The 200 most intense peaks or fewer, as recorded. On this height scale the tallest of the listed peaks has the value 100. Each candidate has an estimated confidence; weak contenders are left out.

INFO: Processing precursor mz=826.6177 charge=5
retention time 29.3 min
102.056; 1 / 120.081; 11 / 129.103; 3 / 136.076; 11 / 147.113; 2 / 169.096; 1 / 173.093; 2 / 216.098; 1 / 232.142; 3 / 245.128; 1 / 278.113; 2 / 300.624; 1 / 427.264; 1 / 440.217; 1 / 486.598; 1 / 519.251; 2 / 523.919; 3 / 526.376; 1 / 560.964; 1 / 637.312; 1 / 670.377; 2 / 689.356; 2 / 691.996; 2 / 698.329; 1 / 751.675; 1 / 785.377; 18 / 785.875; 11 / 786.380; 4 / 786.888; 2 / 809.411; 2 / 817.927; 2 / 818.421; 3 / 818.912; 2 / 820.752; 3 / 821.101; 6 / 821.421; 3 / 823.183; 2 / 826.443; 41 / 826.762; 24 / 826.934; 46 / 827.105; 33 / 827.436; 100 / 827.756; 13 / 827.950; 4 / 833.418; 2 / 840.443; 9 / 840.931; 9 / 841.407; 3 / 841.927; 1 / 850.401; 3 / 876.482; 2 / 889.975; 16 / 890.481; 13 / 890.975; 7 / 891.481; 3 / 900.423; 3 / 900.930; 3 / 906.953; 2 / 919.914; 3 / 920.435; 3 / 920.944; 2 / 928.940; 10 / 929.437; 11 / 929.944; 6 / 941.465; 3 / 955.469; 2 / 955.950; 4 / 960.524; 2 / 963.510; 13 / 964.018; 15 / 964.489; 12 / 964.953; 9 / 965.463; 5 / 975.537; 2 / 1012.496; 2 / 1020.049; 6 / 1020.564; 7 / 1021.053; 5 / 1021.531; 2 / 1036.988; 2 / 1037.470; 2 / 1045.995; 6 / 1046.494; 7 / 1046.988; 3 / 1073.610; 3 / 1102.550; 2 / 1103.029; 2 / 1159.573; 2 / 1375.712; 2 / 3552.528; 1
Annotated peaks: y2 +GR = 232.142; y5 +TAD = 519.251; y7 +GL = 689.356; y9 +HD = 941.465; y10 +A = 1012.496; y11 +F = 1159.573; y15²⁺ = 785.377; y15³⁺ = 523.919; y17²⁺ +TE = 900.423; y18²⁺ +G = 928.940; y20²⁺ +YA = 1045.995; b12²⁺ = 670.377; b16²⁺ = 840.443; b17²⁺ +V = 889.975; b18²⁺ +F = 963.510; b19²⁺ +I = 1020.049; y18-H2O²⁺ = 919.914; y18-NH3²⁺ = 920.435; y19-NH3²⁺ = 955.950; y20-H2O²⁺ = 1036.988; y20-NH3²⁺ = 1037.470; PA internal = 169.096; TA internal = 173.093; PADGV internal = 440.217; imm. E = 102.056; imm. F = 120.081; imm. Y = 136.076; y15²⁺ iso1 = 785.875; y15²⁺ iso2 = 786.380; y15²⁺ iso3 = 786.888; b17²⁺ iso1 = 890.481; y17²⁺ iso1 = 900.930; y18-NH3²⁺ iso1 = 920.944; y18²⁺ iso1 = 929.437; y18²⁺ iso2 = 929.944; b18²⁺ iso1 = 964.018; y20²⁺ iso1 = 1046.494; y20²⁺ iso2 = 1046.988
Potential peptides: {"IKNVVSGERQDLPADGVFIYAGTEPNAQFAHDGLTADGR": "90%"}
PTMs: none
Calculated mass: 4128.0301 Da
Mass error: +5.3 ppm
Intensity explained: 36%
Cleavages seen: 14 of 38
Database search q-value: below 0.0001
From protein: Thioredoxin reductase (DEACI_2540, A0A8S0X5R1)
Protein's organism: Acididesulfobacillus acetoxydans
Precursor neutral mass: 4128.052 Da
Order taken from the database: I1-L12, P13-G16, Y20-A21, T23-E24, P25-Q28, H31-D32, G33-L34, T35-D37, G38-R39

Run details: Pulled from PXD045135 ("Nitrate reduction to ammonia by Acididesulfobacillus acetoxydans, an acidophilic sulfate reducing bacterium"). Organism(s): Acididesulfobacillus acetoxydans. Conditions of this sample: strain: DSM 29876; material: cells; medium: anoxic basal medium with glycerol and yeast extract; time: mid-exponential phase; treatment: nitrate as electron acceptor (20 mM nitrate). The enzyme used for digestion was trypsin. Acquisition: HCD on Orbitrap Exploris 480.